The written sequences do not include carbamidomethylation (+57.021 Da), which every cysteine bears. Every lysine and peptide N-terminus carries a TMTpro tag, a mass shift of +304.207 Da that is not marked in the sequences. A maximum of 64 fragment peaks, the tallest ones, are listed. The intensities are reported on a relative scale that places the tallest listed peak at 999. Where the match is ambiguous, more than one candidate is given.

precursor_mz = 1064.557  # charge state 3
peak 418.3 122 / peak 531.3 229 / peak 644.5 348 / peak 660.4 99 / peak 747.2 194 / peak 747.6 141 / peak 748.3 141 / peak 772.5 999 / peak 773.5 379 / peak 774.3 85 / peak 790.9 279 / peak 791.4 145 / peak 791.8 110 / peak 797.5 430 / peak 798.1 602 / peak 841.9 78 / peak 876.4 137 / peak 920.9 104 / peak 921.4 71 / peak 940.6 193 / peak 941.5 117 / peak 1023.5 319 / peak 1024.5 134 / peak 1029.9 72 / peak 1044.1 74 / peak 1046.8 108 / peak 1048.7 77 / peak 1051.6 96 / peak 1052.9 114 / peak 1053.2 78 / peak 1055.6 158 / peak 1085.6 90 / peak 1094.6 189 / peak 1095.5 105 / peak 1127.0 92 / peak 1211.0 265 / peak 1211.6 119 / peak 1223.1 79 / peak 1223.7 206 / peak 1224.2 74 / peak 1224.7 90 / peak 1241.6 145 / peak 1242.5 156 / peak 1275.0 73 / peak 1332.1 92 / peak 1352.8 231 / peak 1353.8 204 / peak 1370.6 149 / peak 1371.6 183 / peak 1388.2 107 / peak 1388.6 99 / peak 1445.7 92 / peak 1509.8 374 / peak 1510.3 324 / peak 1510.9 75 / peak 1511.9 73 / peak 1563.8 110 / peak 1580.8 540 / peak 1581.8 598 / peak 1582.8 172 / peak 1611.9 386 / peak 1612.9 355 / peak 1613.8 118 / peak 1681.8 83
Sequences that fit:
- LLIQPADPAEGTTPIEFAFESELDGAR, probability 99%
Calculated monoisotopic mass: 3190.6359 Da | Share of listed intensity explained: 66% | Bond coverage: 17 of 26 | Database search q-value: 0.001 | Protein: Ig-like domain repeat protein (KY5_5117, A0A291QFC0) | Location: 334-360 | Neutral mass: 3190.649 Da | Peptide ends: one end was not made by the enzyme | Residues whose order the peaks leave open: L1-I3, P5-A6, P8-A9, G11-T12, P14-I15, E22-L23, G25-R27
Labelled peaks: 418.3 [y4], 660.4 [y6], 747.2 [y7], 876.4 [y8], 1023.5 [y9], 1094.6 [y10], 1241.6 [y11], 1370.6 [y12], 1580.8 [y14], 790.9 [y14++], 1681.8 [y15], 920.9 [y17++], 1127.0 [y21++], 1211.0 [y23++], 1275.0 [y24++], 644.5 [b3], 772.5 [b4], 940.6 [b6], 1055.6 [b7], 1223.7 [b9], 1352.8 [b10], 1611.9 [b13], 1085.6 [b18++], 1223.1 [b20++], 1445.7 [b24++], 797.5 [b13-H2O++], 531.3 [y5 or b2], 773.5 [b4 isotope], 941.5 [b6 isotope], 1024.5 [y9 isotope], 1095.5 [y10 isotope], 1353.8 [b10 isotope], 1581.8 [y14 isotope], 1612.9 [b13 isotope]

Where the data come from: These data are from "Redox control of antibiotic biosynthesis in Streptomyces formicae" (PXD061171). Taxon: Streptomyces formicae. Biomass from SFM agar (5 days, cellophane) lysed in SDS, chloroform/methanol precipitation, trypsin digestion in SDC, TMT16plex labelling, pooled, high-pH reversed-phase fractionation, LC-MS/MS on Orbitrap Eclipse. Sample conditions: material: whole-cell biomass; medium: SFM agar; time: 5 days growth. Cleaved with trypsin. Spectra were acquired by CID fragmentation; the instrument was Orbitrap Eclipse. Fragments were measured at unit resolution, so match them within 0.5 m/z.